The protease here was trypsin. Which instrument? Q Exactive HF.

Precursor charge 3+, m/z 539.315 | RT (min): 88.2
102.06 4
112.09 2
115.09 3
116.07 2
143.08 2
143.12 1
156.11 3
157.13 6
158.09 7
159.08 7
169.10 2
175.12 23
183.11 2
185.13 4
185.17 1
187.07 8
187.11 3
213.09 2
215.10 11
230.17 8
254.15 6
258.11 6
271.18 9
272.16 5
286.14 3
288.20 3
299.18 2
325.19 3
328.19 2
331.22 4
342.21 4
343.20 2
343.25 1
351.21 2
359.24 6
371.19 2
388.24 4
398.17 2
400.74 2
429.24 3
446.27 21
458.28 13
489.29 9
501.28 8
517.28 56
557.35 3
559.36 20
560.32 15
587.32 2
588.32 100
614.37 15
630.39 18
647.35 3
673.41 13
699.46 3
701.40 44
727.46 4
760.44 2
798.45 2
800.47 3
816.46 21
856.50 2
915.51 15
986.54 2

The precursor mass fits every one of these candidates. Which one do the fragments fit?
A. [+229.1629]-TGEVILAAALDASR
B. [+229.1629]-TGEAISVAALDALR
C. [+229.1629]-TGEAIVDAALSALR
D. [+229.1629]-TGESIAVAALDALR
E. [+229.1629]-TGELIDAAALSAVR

C ([+229.1629]-TGEAIVDAALSALR). How many b and y ions match? 4 for A, 8 for B, 15 for C, 6 for D and 4 for E.

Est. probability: 0.99
Peak annotations: 175.12 [y1 +R], 288.20 [y2 +L], 359.24 [y3 +A], 446.27 [y4 +S], 559.36 [y5 +L], 630.39 [y6 +A], 816.46 [y8 +DA], 331.22 [b1 +[+229.1629]-T], 388.24 [b2 +G], 517.28 [b3 +E], 588.32 [b4 +A], 701.40 [b5 +I], 800.47 [b6 +V], 915.51 [b7 +D], 986.54 [b8 +A], 158.09 [y1-NH3], 271.18 [y2-NH3], 342.21 [y3-NH3], 429.24 [y4-NH3], 798.45 [y8-H2O], 489.29 [a3], 560.32 [a4], 673.41 [a5], 115.09 [AA-CO internal], 143.08 [AA internal], 157.13 [AI-CO internal], 159.08 [SA internal], 185.13 [AI internal], 187.07 [GE internal], 187.11 [VD-CO internal], 215.10 [VD internal], 254.15 [ALS-H2O internal], 258.11 [GEA internal], 272.16 [ALS internal], 286.14 [VDA internal], 328.19 [IVD internal], 343.20 [AALS internal], 371.19 [GEAI internal], 102.06 [E immonium], 112.09 [R-NH3 immonium], 230.17 [cleaved tag]